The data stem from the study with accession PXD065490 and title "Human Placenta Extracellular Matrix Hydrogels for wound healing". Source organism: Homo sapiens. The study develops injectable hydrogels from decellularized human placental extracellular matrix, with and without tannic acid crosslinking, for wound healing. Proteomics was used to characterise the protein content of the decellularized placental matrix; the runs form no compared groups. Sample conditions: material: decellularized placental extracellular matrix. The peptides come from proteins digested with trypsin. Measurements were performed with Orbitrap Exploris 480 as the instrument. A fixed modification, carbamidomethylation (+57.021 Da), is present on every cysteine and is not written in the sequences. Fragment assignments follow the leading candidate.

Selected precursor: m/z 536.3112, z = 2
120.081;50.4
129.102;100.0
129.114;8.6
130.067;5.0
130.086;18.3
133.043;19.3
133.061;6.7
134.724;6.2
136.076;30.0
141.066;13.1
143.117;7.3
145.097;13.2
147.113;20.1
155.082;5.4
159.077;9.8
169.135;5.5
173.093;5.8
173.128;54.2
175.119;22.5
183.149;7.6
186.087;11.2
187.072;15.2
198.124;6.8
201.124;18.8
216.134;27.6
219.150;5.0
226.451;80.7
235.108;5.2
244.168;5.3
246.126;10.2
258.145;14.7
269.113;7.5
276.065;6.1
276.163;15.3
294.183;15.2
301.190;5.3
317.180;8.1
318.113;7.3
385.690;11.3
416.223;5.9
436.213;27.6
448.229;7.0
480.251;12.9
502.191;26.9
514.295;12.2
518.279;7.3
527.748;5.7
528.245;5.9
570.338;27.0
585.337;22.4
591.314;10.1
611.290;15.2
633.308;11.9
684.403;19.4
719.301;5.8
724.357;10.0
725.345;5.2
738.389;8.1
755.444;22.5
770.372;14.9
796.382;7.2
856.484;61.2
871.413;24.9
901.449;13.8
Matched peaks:
175.119,y1
514.295,y4
585.337,y5
684.403,y6
755.444,y7
856.484,y8
216.134,b2
317.180,b3
198.124,b2-H2O
129.114,imm. R
Best match: SKTAVAPIER
P(correct): 99%
Precursor error: -0.5 ppm
Share of listed intensity explained: 20%
Cleavages seen: 6 of 9
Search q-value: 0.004
Precursor neutral mass: 1070.608 Da
Termini: one end was not made by the enzyme
Order not fixed by the main ion series: S1-K2, P7-E9